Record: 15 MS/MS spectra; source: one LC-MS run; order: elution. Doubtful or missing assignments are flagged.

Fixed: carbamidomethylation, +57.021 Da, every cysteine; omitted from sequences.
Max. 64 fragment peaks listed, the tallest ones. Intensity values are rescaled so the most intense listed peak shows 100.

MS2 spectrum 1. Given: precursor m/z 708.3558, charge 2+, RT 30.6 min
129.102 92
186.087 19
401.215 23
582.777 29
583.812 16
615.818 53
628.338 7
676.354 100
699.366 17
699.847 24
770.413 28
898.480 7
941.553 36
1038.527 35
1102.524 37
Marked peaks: 401.215 y_3 | 628.338 y_5 | 699.366 y_6 | 770.413 y_7 | 898.480 y_8 | 1102.524 y_10 | 615.818 y_11++ | 186.087 b_2 | 1038.527 y_10-CH4SO | 583.812 y_11-CH4SO++ | 676.354 precursor-CH4SO++ | 699.847 precursor-NH3++
Peptide candidates:
  GQKGM(ox)QAAQVRPE (confidence 99%)
Modified residues: oxidation on M5
Mass error: -1.2 ppm
Share of listed intensity explained: 70%
Bond coverage: 7 of 12
Protein: Nucleic acid cold-shock chaperone (cspA-II, Q88K29)
Taxon: Pseudomonas putida
Stretches of unproven order: G1-Q2, G4-M5, Q9-V10, R11-E13

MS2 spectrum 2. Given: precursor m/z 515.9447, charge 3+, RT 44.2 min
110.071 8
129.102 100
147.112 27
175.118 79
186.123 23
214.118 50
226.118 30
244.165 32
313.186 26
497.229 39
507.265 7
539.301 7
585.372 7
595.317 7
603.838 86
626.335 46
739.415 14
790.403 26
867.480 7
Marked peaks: 175.118 y_1 | 539.301 y_4 | 626.335 y_5 | 739.415 y_6 | 867.480 y_7 | 603.838 y_10++ | 595.317 y_10-NH3++ | 226.118 int(PQ) | 110.071 imm. H
Peptide candidates:
  NPQPNKQLSNIHR (confidence 98%)
Modified residues: none
Mass error: -3.2 ppm
Share of listed intensity explained: 46%
Bond coverage: 6 of 12
Protein: RNA binding protein (PP_4720, Q88DU9)
Taxon: Pseudomonas putida
Stretches of unproven order: N1-Q3, P4-K6, N10-H12

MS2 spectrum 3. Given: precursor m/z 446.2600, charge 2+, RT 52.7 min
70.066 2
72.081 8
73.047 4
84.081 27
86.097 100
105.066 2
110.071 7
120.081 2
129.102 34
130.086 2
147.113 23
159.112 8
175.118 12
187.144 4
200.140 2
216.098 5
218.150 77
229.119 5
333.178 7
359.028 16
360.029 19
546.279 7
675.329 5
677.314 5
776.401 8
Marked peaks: 147.113 y_1 | 218.150 y_2 | 200.140 b_2 | 546.279 b_5 | 129.102 y_1-H2O | 130.086 y_1-NH3 | 84.081 imm. K-NH3
Peptide candidates:
  KAQAM(ox)KAK (confidence 55%)

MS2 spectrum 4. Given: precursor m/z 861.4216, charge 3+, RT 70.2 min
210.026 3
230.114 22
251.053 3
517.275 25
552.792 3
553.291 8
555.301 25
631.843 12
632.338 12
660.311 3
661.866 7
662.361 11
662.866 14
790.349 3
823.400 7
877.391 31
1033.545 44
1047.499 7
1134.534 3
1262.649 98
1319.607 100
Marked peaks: none
Peptide candidates: unknown

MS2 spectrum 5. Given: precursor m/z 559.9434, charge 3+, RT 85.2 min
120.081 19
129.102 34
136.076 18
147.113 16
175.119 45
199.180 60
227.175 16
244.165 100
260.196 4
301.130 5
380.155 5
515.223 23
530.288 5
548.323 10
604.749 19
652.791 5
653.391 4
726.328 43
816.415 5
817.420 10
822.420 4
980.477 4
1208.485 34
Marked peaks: 147.113 y_1 | 244.165 y_2 | 652.791 y_12++ | 726.328 y_13++ | 227.175 b_2 | 129.102 y_1-H2O | 199.180 a_2 | 301.130 int(HY) | 120.081 imm. F | 136.076 imm. Y
Peptide candidates:
  LLFGGACHYSGRDPK (confidence 90%)
Modified residues: only the fixed ones
Mass error: -0.6 ppm
Share of listed intensity explained: 65%
Bond coverage: 4 of 14
Protein: Oxidoreductase (PP_5273, Q88CA8)
Taxon: Pseudomonas putida
Stretches of unproven order: G4-D13

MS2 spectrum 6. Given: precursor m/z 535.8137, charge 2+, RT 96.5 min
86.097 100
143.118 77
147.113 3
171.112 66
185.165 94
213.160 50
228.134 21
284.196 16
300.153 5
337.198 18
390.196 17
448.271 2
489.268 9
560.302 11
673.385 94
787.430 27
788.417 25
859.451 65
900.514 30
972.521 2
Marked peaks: 147.113 y_1 | 673.385 y_6 | 337.198 y_6++ | 787.430 y_7 | 900.514 y_8 | 171.112 b_2 | 284.196 b_3 | 143.118 a_2 | 228.134 int(LN) | 86.097 imm. L/I
Peptide candidates:
  AVLNPQSLTK (confidence 90%)
Modified residues: none
Mass error: -0.3 ppm
Share of listed intensity explained: 62%
Bond coverage: 4 of 9
Protein: Carbonic anhydrase (cynT, Q88RM9)
Taxon: Pseudomonas putida
Stretches of unproven order: A1-V2, P5-T9
Further peaks fit a co-eluting peptide: VLADLAVNEK [z=2] - 213.160 b_2 | 390.196 y_3 | 489.268 y_4 | 560.302 y_5 | 788.417 y_7 | 859.451 y_8

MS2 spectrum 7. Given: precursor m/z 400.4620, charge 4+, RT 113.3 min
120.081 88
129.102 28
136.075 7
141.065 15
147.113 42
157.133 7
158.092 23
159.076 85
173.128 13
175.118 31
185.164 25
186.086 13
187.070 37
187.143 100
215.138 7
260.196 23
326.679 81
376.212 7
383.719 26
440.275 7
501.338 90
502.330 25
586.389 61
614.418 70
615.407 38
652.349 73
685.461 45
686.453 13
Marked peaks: 175.118 y_1 | 440.275 y_3 | 652.349 y_5 | 326.679 y_5++ | 376.212 y_6++ | 186.086 b_2 | 158.092 a_2 | 120.081 imm. F
Peptide candidates:
  ANSLDSFIVPDKHR (confidence 85%)
Modified residues: none
Mass error: -1.5 ppm
Share of listed intensity explained: 30%
Bond coverage: 5 of 13
Protein: Transcriptional regulator, GntR family (PP_4345, Q88EV7)
Taxon: Pseudomonas putida
Stretches of unproven order: A1-N2, S3-I8, P10-D11, K12-H13

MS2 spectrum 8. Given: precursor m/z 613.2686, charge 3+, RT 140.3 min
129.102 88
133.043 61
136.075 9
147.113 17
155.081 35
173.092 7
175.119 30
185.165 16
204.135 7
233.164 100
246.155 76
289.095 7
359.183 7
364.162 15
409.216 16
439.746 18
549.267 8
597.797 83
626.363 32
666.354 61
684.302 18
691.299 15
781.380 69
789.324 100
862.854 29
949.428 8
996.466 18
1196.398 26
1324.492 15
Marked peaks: none
Peptide candidates: no reliable match

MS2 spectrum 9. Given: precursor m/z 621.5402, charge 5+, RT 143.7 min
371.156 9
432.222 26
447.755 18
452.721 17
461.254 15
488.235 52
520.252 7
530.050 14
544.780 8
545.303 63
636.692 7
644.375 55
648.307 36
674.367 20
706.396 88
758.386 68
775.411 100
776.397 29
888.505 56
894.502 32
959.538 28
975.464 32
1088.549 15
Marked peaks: 894.502 y_9 | 447.755 y_9++ | 706.396 y_20+++ | 461.254 b_5 | 758.386 b_8
Peptide candidates:
  GKGFAPAEIDPIGYHAITKLEPADKPAAPK with an M+1 precursor (confidence 35%)
Further peaks fit a co-eluting peptide: RYEAQQQALMVLEQR [z=3] - 432.222 y_3 | 520.252 b_4 | 545.303 y_4 | 644.375 y_5 | 648.307 b_5 | 775.411 y_6 | 959.538 y_8 | 975.464 b_8 | 1088.549 b_9

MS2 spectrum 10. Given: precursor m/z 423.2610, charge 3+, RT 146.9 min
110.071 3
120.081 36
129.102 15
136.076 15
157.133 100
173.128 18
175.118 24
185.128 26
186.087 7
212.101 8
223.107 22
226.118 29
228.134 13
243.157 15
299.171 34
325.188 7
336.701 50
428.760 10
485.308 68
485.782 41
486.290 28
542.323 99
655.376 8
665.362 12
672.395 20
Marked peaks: 175.118 y_1 | 672.395 y_5 | 336.701 y_5++ | 428.760 y_7++ | 485.782 y_8++ | 542.323 y_9++ | 185.128 b_2 | 157.133 a_2 | 186.087 int(NA) | 228.134 int(LN) | 299.171 int(LNA) | 120.081 imm. F
Peptide candidates:
  AILNALPPFRR (confidence 85%)
Modified residues: none
Mass error: +4.0 ppm
Share of listed intensity explained: 65%
Bond coverage: 5 of 10
Protein: ATP-dependent DNA helicase DinG (dinG, Q88NS9)
Taxon: Pseudomonas putida
Stretches of unproven order: A1-I2, A5-L6, P7-R10

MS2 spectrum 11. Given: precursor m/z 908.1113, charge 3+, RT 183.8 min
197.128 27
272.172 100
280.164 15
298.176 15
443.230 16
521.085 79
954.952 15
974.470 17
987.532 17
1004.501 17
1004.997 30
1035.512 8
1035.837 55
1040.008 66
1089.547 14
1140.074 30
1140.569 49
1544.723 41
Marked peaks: none
Peptide candidates: not identified

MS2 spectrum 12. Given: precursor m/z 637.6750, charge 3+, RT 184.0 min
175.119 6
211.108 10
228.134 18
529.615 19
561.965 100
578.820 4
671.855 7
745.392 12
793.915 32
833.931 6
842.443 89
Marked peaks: 175.119 y_1 | 578.820 y_11++ | 671.855 y_13++ | 745.392 y_14++ | 793.915 y_15++ | 529.615 y_15+++ | 842.443 y_16++ | 561.965 y_16+++ | 228.134 b_2 | 833.931 y_16-NH3++ | 211.108 b_2-NH3
Peptide candidates:
  VQPPFADAAALEAEVARR (confidence 90%)
Modified residues: none
Mass error: +1.1 ppm
Share of listed intensity explained: 100%
Bond coverage: 6 of 17
Protein: NH(3)-dependent NAD(+) synthetase (nadE, Q88DF6)
Taxon: Pseudomonas putida
Stretches of unproven order: V1-Q2, A6-D7, A8-R17

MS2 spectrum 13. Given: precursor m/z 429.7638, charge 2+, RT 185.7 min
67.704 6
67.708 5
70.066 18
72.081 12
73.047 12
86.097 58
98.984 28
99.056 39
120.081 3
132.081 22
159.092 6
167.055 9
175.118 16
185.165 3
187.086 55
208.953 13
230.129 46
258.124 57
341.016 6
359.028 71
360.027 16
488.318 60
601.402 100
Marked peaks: 175.118 y_1 | 488.318 y_4 | 601.402 y_5 | 258.124 b_2 | 230.129 a_2 | 86.097 imm. L/I | 159.092 imm. W
Peptide candidates:
  AWLSLLR (confidence 60%)

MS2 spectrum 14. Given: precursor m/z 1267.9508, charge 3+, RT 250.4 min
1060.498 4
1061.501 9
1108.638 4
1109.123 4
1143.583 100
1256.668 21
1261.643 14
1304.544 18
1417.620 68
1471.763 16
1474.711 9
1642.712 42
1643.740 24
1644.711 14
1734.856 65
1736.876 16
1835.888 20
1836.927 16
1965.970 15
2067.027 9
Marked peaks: none
Peptide candidates: no confident match

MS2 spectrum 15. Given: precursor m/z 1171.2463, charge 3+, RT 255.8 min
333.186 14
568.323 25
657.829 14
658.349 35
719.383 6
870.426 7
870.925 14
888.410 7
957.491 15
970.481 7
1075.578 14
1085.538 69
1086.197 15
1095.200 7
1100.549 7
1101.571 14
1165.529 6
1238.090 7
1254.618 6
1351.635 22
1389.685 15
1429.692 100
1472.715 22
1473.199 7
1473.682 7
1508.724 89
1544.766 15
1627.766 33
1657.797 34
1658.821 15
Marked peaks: 1075.578 y_9 | 1389.685 y_12 | 1351.635 y_24++ | 1472.715 y_26++ | 568.323 b_5 | 870.426 b_15++ | 1508.724 b_27++
Peptide candidates:
  VLFHALEEVGYSEQHAQALANEGFEVFLHAR (confidence 60%)

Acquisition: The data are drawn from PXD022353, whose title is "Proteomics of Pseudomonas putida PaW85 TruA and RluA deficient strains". Sample from Pseudomonas putida KT2440. Sample conditions: strain: PaW85 (KT2440 isogenic); material: whole cells; genotype: wild type; medium: M9 glucose + casamino acids; time: mid-log phase. The digestion used trypsin. The mass spectrometer was LTQ Orbitrap XL.